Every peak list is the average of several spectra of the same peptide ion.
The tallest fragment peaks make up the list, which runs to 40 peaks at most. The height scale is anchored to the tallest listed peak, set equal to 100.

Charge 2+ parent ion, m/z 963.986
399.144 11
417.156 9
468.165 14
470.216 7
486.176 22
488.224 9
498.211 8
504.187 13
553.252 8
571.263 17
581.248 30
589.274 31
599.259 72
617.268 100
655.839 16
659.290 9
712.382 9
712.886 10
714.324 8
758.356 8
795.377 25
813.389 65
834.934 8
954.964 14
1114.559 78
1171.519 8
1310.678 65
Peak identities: 1114.56 [y10], 1310.68 [y12 +PV], 655.84 [y12^2+], 712.38 [y13^2+ +L], 834.93 [y16^2+ +GTS], 417.16 [b4], 504.19 [b5 +S], 617.27 [b6 +L], 714.32 [b7 +P], 813.39 [b8 +V], 399.14 [b4-H2O], 486.18 [b5-H2O], 599.26 [b6-H2O], 795.38 [b8-H2O], 589.27 [a6], 954.96 [parent-H2O^2+], 712.89 [y13^2+ 13C]
Top hit: EEGTSLPVPSEEQNLIGK
Probability correct: 0.90
Modifications: none; Monoisotopic mass: 1925.9582 Da; Bond coverage: 6 of 17

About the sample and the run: Source species: Zea mays. Spectra were acquired by CID fragmentation.